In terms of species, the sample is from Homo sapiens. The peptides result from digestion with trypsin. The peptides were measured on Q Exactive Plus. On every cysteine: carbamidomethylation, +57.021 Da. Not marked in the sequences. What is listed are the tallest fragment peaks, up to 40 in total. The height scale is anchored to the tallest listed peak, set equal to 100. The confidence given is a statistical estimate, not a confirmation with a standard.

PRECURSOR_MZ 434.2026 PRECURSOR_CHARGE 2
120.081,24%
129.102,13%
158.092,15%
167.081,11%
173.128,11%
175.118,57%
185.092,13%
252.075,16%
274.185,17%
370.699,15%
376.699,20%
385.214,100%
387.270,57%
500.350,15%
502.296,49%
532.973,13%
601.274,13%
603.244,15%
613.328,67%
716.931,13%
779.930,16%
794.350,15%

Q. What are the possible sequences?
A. S(+79.97)PTDLVR
Confidence: 0.98

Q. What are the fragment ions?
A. y1-17 at 158.092; b2-98 at 167.081; y1 at 175.118; y2 at 274.185; parent-98^2 at 385.214; y3 at 387.270; y4 at 502.296